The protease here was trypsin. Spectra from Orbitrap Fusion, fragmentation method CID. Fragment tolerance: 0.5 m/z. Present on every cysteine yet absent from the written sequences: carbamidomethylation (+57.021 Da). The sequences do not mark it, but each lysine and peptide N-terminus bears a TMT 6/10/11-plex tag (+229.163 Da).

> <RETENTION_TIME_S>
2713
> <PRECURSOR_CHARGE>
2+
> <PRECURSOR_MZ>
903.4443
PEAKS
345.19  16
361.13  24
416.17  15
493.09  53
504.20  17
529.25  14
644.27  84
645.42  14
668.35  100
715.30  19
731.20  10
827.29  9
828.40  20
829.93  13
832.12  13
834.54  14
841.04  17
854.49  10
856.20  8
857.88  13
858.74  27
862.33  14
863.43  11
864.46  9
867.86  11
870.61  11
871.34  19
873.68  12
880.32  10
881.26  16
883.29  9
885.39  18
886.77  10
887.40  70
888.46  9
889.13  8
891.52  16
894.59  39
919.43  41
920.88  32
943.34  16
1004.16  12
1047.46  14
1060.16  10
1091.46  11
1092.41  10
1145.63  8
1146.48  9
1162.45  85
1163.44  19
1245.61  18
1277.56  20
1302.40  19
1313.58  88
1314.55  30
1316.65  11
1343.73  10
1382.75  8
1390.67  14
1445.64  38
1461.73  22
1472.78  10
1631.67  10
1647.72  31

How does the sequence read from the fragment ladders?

The precursor has m/z 903.4443 and charge 2+, which gives a neutral mass of 1804.874 Da.

Start at 19.018 (water plus a proton) and follow the y series from the C-terminus:
y2 361.13: +342.11 = tentatively R + W, order unknown
y? 919.43: +558.30 = a gap, not read here
y? 1091.46: +172.03 = tentatively A + T, or D + G, order unknown
y? 1162.45: +70.99 = A
y? 1277.56: +115.11 = D
y? 1390.67: +113.11 = L/I
y? 1461.73: +71.06 = A
Last y ion to whole peptide (MH+): 344.15 = D with the terminal +229.16

b ladder from the N-terminus, baseline proton = 1.007:
b1 345.19: +344.18 = D with the terminal +229.16
b2 416.17: +70.98 = A
b3 529.25: +113.08 = L/I
b4 644.27: +115.02 = D
b5 715.30: +71.03 = A
b7 887.40: +172.10 = tentatively A + T, or D + G, order unknown
b8 1047.46: +160.06 = C(+57.02)
b9 1146.48: +99.02 = V
b10 1245.61: +99.13 = V
b11 1316.65: +71.04 = A
b12 1445.64: +128.99 = E
b13 1631.67: +186.03 = W
Delta mass, final b ion to full peptide (MH+ minus water): 156.20 = R

Combined: DALDA[gap 172.10]CVVAEWR. These steps give only the mass of each gap. Leu and Ile weigh the same, so both are written L.

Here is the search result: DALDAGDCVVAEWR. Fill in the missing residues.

GD weighs 172.048, for the gap of 172.10.
Its calculated mass is 1804.862 Da, and the precursor gives 1804.874.

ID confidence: very high
Assignments:
ion	m/z
b1	345.19
y2	361.13
b2	416.17
b3	529.25
b4	644.27
b4 isotope	645.42
b5	715.30
b7	887.40
b7 isotope	888.46
p-H2O++	894.59
y7	919.43
b8	1047.46
y9	1091.46
b9	1146.48
y10	1162.45
y10 isotope	1163.44
b10	1245.61
y11	1277.56
b11	1316.65
y12	1390.67
b12	1445.64
y13	1461.73
b13	1631.67